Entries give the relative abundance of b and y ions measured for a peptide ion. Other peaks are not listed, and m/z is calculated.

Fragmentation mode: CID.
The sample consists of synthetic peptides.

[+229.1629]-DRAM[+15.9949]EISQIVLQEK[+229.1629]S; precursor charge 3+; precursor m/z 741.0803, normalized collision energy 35
345.197	1	b1
417.250	2	y5 2+
424.710	2	b5 2+
463.308	13	y2
481.252	2	b6 2+
501.298	2	b2
524.768	1	b7 2+
572.335	1	b3
588.798	30	b8 2+
592.350	16	y3
645.340	44	b9 2+
687.414	2	y10 2+
694.874	55	b10 2+
719.371	100	b4
720.409	33	y4
751.416	11	b11 2+
815.445	16	b12 2+
833.493	31	y5
848.413	8	b5
879.966	13	b13 2+
932.561	17	y6
939.022	2	y14 2+
961.497	2	b6
1045.646	3	y7
1048.529	1	b7
1176.588	3	b8
1289.672	3	b9
1388.740	2	b10

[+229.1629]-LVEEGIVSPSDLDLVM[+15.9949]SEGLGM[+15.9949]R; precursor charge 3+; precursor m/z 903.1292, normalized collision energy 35
322.154	2	y2
343.254	2	b1
379.176	15	y3
442.323	2	b2
456.699	1	y8 2+
492.260	6	y4
506.234	5	y9 2+
549.281	25	y5
562.776	2	y10 2+
571.365	5	b3
620.289	1	y11 2+
676.831	1	y12 2+
678.324	8	y6
700.408	8	b4
734.345	4	y13 2+
757.429	6	b5
765.356	100	y7
777.861	5	y14 2+
826.387	18	y15 2+
869.903	14	y16 2+
870.513	40	b6
912.391	19	y8
919.437	3	y17 2+
969.582	69	b7
1004.490	2	y19 2+
1011.460	14	y9
1056.614	38	b8
1069.011	3	y20 2+
1124.544	5	y10
1133.532	3	y21 2+
1239.571	8	y11
1240.699	5	b10
1355.726	2	b11
1468.810	5	b12
1583.837	6	b13
1651.767	3	y15
1696.921	6	b14
1738.799	2	y16
1795.989	7	b15

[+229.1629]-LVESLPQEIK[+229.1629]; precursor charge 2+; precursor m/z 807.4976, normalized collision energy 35
343.254	15	b1
376.276	16	y1
442.323	13	b2
489.360	17	y2
571.365	27	b3
618.402	8	y3
658.397	40	b4
746.461	3	y4
771.481	44	b5
843.514	100	y5
868.534	1	b6
956.598	13	y6
996.593	4	b7
1043.630	26	y7
1125.635	15	b8
1172.672	19	y8
1238.719	12	b9
1271.741	20	y9

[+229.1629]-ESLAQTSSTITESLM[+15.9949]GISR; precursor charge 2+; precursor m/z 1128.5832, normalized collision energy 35
359.213	58	b1
375.235	3	y3
432.257	16	y4
446.245	58	b2
505.253	6	y9 2+
559.329	74	b3
579.292	10	y5
612.319	6	y11 2+
630.366	84	b4
655.835	3	y12 2+
692.376	10	y6
699.351	10	y13 2+
758.425	100	b5
779.408	52	y7
813.904	10	y15 2+
849.422	6	y16 2+
859.472	94	b6
905.964	6	y17 2+
908.451	29	y8
946.504	61	b7
949.480	3	y18 2+
1009.498	84	y9
1033.536	45	b8
1134.584	10	b9
1223.630	19	y11
1247.668	74	b10
1310.662	26	y12
1348.716	35	b11
1397.694	65	y13
1477.758	77	b12
1498.742	65	y14
1564.790	16	b13
1626.800	39	y15
1677.874	13	b14
1697.837	39	y16
1810.922	19	y17
1824.910	6	b15
1881.931	10	b16
1897.953	26	y18
1995.015	6	b17

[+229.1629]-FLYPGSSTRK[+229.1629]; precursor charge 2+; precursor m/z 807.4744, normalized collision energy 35
376.276	15	y1
377.239	35	b1
481.285	6	y7 2+
490.323	53	b2
532.377	1	y2
562.817	6	y8 2+
619.359	9	y9 2+
633.424	2	y3
653.386	64	b3
720.457	8	y4
750.439	3	b4
864.510	6	y6
894.492	2	b6
961.563	100	y7
981.524	2	b7
1082.572	1	b8
1124.626	36	y8
1237.710	23	y9
1238.673	24	b9

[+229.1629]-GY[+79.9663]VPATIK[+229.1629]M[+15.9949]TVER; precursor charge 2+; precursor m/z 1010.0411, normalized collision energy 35
287.192	6	b1
304.162	4	y2
403.230	9	y3
504.278	21	y4
530.221	56	b2
561.331	2	y7 2+
611.855	3	y8 2+
629.290	100	b3
651.313	13	y5
684.888	8	b8 2+
695.900	10	y10 2+
726.343	11	b4
745.434	5	y11 2+
758.406	4	b9 2+
797.380	56	b5
808.930	4	b10 2+
858.464	4	b11 2+
866.949	8	y12 2+
898.427	16	b6
922.985	23	b12 2+
1011.511	2	b7
1121.655	23	y7
1222.703	36	y8
1293.740	5	y9
1368.769	30	b8
1390.793	82	y10
1489.861	11	y11
1515.805	7	b9
1616.852	1	b10
1715.921	3	b11
1732.891	9	y12
1844.963	24	b12

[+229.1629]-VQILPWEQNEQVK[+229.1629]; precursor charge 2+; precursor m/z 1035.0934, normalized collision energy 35
329.239	18	b1
376.276	18	y1
457.297	61	b2
475.344	8	y2
487.777	1	y6 2+
552.298	2	y7 2+
570.381	71	b3
603.403	13	y3
645.338	4	y8 2+
683.465	100	b4
693.864	6	y9 2+
732.445	7	y4
750.406	5	y10 2+
780.518	3	b5
806.948	6	y11 2+
846.488	20	y5
870.978	26	y12 2+
966.597	18	b6
974.547	27	y6
1095.640	9	b7
1103.589	9	y7
1223.699	6	b8
1289.669	6	y8
1337.741	3	b9
1386.721	78	y9
1466.784	5	b10
1499.806	14	y10
1594.843	2	b11
1612.890	4	y11
1693.911	1	b12
1740.948	3	y12

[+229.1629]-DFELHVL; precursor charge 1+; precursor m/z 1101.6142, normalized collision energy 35
345.197	2	b1
492.266	3	b2
621.308	23	b3
734.392	35	b4
757.424	6	y6
871.451	77	b5
970.520	100	b6

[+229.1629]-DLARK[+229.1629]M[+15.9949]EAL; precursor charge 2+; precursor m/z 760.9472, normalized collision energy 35
345.197	10	b1
458.281	2	b2
521.842	5	b5 2+
529.318	3	b3
532.310	4	y7 2+
588.852	100	y8 2+
595.360	4	b6 2+
659.881	23	b7 2+
685.419	17	b4
695.400	12	b8 2+
836.475	4	y5
992.576	1	y6
1063.613	1	y7
1176.697	7	y8

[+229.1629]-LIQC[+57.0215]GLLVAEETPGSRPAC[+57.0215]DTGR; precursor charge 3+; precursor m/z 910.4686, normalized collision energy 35
333.188	23	y3
343.254	8	b1
448.215	1	y4
456.338	8	b2
584.397	5	b3
587.275	5	y11 2+
637.799	25	y12 2+
702.320	10	y13 2+
744.428	4	b4
766.842	2	y14 2+
776.336	13	y7
801.449	5	b5
802.360	7	y15 2+
851.894	4	y16 2+
914.533	6	b6
964.978	2	y18 2+
977.535	10	b16 2+
993.489	6	y19 2+
1027.617	13	b7
1061.580	1	b18 2+
1073.504	13	y20 2+
1126.686	11	b8
1137.534	11	y21 2+
1141.595	4	b19 2+
1173.543	1	y11
1194.076	36	y22 2+
1197.723	4	b9
1199.109	100	b20 2+
1249.633	2	b21 2+
1274.591	1	y12
1278.143	5	b22 2+
1326.765	6	b10
1455.808	10	b11
1556.856	4	b12
1653.908	1	b13

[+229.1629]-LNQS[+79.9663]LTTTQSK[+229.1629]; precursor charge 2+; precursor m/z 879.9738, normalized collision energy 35
343.254	26	b1
376.276	75	y1
397.234	5	y5 2+
457.297	32	b2
463.308	37	y2
504.300	6	y7 2+
585.356	35	b3
587.800	10	y8 2+
591.366	30	y3
651.829	11	y9 2+
692.414	70	y4
708.850	17	y10 2+
752.354	38	b4
793.462	96	y5
865.438	13	b5
894.509	65	y6
966.486	6	b6
1007.593	100	y7
1067.534	3	b7
1174.592	16	y8
1296.640	11	b9
1302.650	7	y9
1383.672	16	b10
1416.693	13	y10